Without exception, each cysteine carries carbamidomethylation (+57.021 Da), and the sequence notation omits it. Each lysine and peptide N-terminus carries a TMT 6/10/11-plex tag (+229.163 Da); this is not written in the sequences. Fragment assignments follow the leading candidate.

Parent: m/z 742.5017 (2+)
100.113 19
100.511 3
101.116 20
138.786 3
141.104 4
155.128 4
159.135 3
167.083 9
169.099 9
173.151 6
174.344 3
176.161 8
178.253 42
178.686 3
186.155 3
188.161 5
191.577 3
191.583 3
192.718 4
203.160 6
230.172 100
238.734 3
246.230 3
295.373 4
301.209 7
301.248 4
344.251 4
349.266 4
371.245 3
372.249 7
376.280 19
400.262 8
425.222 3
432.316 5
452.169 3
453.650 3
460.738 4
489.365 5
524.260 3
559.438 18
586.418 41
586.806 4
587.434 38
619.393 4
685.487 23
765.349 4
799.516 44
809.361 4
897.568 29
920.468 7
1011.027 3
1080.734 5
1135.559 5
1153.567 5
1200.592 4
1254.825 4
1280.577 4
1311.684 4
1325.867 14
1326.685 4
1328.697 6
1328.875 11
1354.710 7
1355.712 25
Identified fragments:
m/z 376.280: y1 +K
m/z 489.365: y2 +L
m/z 586.418: y3 +P
m/z 685.487: y4 +V
m/z 897.568: y6 +PD
m/z 587.434: b1 +K
m/z 799.516: b3 +PD
m/z 559.438: a1
m/z 230.172: tag ion
ID: KPDVPLK (prob. 95%)
Molecular formula: C61[13C]12H125N12[15N]3O16 | Precursor error: +9.8 ppm | Matched intensity: 47% | Bonds covered: 5 of 6 | Measured neutral mass: 1482.989 Da

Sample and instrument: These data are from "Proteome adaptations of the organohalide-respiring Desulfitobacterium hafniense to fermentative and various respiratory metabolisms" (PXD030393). Material from Desulfitobacterium hafniense DCB-2 was analysed. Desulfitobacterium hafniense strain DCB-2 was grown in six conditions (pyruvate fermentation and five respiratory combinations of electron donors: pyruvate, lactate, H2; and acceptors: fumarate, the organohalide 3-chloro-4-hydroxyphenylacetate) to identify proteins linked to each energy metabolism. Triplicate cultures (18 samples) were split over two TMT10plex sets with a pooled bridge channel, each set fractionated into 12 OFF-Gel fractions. Sample conditions: strain: DCB-2; material: cells; extract: OFF-Gel peptide fraction; fraction: 11. The proteins were cleaved with trypsin. Instrument: Orbitrap Fusion Lumos; fragmentation: HCD.